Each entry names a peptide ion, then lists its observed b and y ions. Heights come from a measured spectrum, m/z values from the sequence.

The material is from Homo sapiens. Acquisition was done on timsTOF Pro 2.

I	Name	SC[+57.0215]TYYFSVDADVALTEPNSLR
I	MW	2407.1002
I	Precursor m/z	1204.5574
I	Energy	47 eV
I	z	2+
288.203 0.47 y(2)
586.331 1.00 y(5)
675.244 0.22 b(5)
715.373 0.47 y(6)
816.421 0.76 y(7)
822.313 0.56 b(6)
929.505 0.78 y(8)
1000.542 0.22 y(9)
1123.440 0.51 b(9)
1214.638 0.27 y(11)
1400.702 0.51 y(13)
1586.802 0.96 y(15)
//

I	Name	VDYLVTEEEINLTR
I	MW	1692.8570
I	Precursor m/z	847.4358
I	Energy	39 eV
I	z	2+
276.167 0.83 y(2)
378.166 1.00 b(3)
491.250 0.90 b(4)
503.294 0.43 y(4)
590.318 0.39 b(5)
616.378 0.14 y(5)
691.366 0.50 b(6)
745.420 0.34 y(6)
820.409 0.16 b(7)
874.463 0.30 y(7)
1003.505 0.17 y(8)
1104.553 0.70 y(9)
1203.622 0.33 y(10)
1316.706 0.14 y(11)
//

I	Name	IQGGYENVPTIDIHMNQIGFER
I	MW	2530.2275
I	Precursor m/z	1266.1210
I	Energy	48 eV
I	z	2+
1172.595 1.00 b(11)
1244.620 0.88 y(10)
1287.622 0.40 b(12)
1359.647 0.40 y(11)
1670.832 0.92 y(14)
//

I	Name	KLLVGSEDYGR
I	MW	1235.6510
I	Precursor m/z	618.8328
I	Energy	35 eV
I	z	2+
355.270 0.18 b(3)
395.204 1.00 y(3)
454.339 0.12 b(4)
783.327 0.65 y(7)
882.395 0.12 y(8)
995.479 0.15 y(9)
1108.563 0.38 y(10)
//

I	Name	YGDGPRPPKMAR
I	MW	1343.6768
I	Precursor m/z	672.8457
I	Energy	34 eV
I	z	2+
505.292 1.00 y(4)
602.344 0.53 y(5)
646.294 0.24 b(6)
699.397 0.51 y(6)
1099.535 0.27 b(10)
1170.572 0.23 b(11)
//

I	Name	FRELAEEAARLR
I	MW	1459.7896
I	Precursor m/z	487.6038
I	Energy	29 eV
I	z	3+
288.203 0.24 y(2)
293.693 0.24 y(5)²⁺
304.177 0.50 b(2)
358.214 0.46 y(6)²⁺
422.735 0.20 y(7)²⁺
433.219 0.20 b(3)
458.254 1.00 y(8)²⁺
514.796 0.72 y(9)²⁺
515.341 0.54 y(4)
546.303 0.34 b(4)
579.317 0.41 y(10)²⁺
586.378 0.23 y(5)
587.304 0.53 b(10)²⁺
617.341 0.32 b(5)
746.383 0.55 b(6)
875.426 0.59 b(7)
1017.500 0.21 b(9)
//

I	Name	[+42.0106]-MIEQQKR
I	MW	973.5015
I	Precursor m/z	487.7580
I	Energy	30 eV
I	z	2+
287.142 0.71 b(2)
303.214 0.67 y(2)
416.185 0.11 b(3)
431.272 0.41 y(3)
559.331 0.76 y(4)
688.374 1.00 y(5)
801.458 0.27 y(6)
//

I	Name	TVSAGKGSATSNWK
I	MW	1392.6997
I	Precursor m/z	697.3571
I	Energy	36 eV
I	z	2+
288.155 1.00 b(3)
416.214 0.75 b(5)
447.235 0.20 y(3)
534.267 0.39 y(4)
601.330 0.47 b(7)
635.315 1.00 y(5)
706.352 0.51 y(6)
759.400 0.22 b(9)
793.384 0.69 y(7)
850.405 0.43 y(8)
978.500 0.24 y(9)
1061.522 0.69 b(12)
1193.591 0.43 y(12)
//